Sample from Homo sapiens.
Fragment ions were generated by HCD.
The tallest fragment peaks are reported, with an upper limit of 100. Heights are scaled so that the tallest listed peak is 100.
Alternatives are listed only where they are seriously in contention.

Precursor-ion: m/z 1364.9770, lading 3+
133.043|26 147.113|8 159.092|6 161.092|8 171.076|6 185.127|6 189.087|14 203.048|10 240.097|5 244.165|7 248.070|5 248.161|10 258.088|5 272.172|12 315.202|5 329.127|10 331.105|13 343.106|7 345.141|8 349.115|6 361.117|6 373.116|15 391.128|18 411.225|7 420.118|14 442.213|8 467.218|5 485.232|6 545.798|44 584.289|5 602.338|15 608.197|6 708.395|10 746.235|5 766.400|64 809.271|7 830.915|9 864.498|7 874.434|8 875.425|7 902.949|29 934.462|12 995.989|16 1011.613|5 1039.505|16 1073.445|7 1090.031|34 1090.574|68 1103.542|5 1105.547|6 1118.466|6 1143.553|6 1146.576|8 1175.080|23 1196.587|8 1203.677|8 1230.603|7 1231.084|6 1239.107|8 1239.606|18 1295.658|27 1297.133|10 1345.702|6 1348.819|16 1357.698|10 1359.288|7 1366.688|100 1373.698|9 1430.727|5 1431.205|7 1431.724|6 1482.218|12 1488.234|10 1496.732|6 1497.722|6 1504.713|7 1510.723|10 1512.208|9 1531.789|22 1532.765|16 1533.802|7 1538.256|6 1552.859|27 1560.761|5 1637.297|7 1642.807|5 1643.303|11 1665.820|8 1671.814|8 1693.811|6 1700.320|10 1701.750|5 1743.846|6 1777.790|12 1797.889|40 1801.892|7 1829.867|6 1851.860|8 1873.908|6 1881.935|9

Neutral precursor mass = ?
That works out to 4091.909 Da: (m/z − 1.00728) × 3.

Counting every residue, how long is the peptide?
38 residues long.

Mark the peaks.
133.043 -> immonium C(cam), 147.113 -> y(1), 159.092 -> immonium W, 161.092 -> internal-TS-28, 171.076 -> internal-TS-18, 185.127 -> internal-AL, 189.087 -> internal-TS, 248.070 -> internal-C(cam)S, 248.161 -> y(2), 329.127 -> internal-PC(cam)A, 373.116 -> b(3)-18, 391.128 -> b(3), 411.225 -> y(3), 420.118 -> internal-C(cam)SGD, 442.213 -> internal-PC(cam)AL, 545.798 -> y(9)^2, 584.289 -> internal-PLVC(cam)N, 602.338 -> y(10)^2, 708.395 -> y(6), 746.235 -> b(8)-18, 766.400 -> y(13)^2, 830.915 -> y(14)^2, 864.498 -> y(7), 874.434 -> y(15)^2, 902.949 -> y(16)^2, 995.989 -> y(17)^2, 1039.505 -> y(18)^2, 1073.445 -> b(11), 1090.031 -> y(19)^2, 1090.574 -> y(9), 1146.576 -> y(20)^2, 1175.080 -> y(21)^2, 1203.677 -> y(10), 1230.603 -> y(22)-17^2, 1239.107 -> y(22)^2, 1239.606 -> y(22)^2 isotope, 1295.658 -> y(23)^2, 1359.288 -> prec-17^3, 1373.698 -> y(25)^2, 1430.727 -> y(26)^2, 1510.723 -> y(27)^2, 1531.789 -> y(13), 1642.807 -> y(14)-18

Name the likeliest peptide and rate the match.
(ac)-TC(cam)SGDSGGPLVC(cam)NGVLQGITSWGSEPC(cam)ALPERPSLYTK (confident)

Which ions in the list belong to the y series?
y1, y2, y3, y6, y7, y9, y10, y13, y14, y15, y16, y17, y18, y19, y20, y21, y22, y23, y25, y26 and y27.

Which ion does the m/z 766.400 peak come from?
The peak at m/z 766.400 is y(13)^2: the last 13 residues (PCALPERPSLYTK), charge 2+.